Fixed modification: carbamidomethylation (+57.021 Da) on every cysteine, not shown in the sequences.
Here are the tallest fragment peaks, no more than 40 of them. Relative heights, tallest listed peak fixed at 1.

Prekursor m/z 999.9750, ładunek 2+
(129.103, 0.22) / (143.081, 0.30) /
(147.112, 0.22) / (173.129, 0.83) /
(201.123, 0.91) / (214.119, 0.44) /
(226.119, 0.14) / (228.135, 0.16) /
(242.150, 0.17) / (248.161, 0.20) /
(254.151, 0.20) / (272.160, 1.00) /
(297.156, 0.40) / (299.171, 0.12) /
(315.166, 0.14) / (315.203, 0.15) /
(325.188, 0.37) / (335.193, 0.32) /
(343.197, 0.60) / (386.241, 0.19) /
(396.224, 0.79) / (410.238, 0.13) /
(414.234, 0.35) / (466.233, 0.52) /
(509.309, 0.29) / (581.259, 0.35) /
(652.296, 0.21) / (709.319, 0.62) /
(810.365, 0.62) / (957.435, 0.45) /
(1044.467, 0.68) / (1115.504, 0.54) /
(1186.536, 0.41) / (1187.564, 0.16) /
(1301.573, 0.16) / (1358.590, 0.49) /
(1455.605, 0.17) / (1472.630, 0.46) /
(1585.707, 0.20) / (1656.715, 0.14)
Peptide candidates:
#1 TVAAALNGDAASFTGADMSTK (prob. 99%)
PTMs: none | Error: -0.5 ppm | Explained intensity: 93% | From protein: Nitrite reductase large subunit (A1356_00385, A0AA91I5J4) | Residues: 302-322 | Neutral mass: 1997.935 Da
Explained peaks: y1-H2O at 129.10, internal AA at 143.08, y1 at 147.11, a2 at 173.13, b2 at 201.12, internal AAA at 214.12, internal LN at 228.14, internal VAA at 242.15, y2 at 248.16, b3-H2O at 254.15, b3 at 272.16, internal ALN at 299.17, a4 at 315.20, b4-H2O at 325.19, y3 at 335.19, b4 at 343.20, a5 at 386.24, b5-H2O at 396.22, b5 at 414.23, y4 at 466.23, b6-H2O at 509.31, y5 at 581.26, y6 at 652.30, y7 at 709.32, y8 at 810.37, y9 at 957.44, y10 at 1044.47, y11 at 1115.50, y12 at 1186.54, y13 at 1301.57, y14 at 1358.59, y15-NH3 at 1455.61, y15 at 1472.63, y16 at 1585.71

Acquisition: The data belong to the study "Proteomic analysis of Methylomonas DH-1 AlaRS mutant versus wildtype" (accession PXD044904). Sample organism: Methylomonas sp. Sample conditions: strain: DH-1; material: cells; medium: nitrate mineral salts medium with 20% methane. Proteolysis: trypsin. MS/MS on Q Exactive Plus, fragmentation by HCD.